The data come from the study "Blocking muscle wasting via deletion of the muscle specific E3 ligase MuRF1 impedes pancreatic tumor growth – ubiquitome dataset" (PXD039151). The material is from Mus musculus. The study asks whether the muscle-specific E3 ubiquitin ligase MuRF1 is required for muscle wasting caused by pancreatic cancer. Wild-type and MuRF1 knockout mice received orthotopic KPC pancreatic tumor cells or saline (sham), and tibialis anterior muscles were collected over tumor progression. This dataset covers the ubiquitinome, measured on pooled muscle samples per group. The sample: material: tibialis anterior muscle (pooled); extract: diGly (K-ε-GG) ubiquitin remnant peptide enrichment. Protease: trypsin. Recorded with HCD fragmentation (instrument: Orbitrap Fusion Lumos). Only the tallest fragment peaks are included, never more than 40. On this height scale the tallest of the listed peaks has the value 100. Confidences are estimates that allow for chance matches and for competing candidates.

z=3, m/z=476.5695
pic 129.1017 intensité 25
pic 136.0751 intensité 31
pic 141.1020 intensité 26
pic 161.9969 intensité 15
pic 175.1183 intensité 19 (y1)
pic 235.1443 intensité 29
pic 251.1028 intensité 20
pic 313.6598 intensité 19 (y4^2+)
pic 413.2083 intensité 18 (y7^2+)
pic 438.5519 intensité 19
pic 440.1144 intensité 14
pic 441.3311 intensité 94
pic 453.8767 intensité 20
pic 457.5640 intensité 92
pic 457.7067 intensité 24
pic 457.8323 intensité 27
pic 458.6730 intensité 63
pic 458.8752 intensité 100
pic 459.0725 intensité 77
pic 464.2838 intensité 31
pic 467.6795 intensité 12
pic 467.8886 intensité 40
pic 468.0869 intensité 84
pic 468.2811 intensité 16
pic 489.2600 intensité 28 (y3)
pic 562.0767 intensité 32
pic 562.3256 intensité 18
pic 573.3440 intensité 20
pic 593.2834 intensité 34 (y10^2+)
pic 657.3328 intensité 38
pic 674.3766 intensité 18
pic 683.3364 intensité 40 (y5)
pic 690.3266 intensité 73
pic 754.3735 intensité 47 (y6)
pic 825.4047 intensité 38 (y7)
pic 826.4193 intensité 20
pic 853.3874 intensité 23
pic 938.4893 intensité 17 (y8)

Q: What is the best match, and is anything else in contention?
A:
* K[GG]SC[Carbamidomethyl]LAAGHQWR [0.99]

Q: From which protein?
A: Fat storage-inducing transmembrane protein 1 (Fitm1, Q91V79), residues 169 to 179.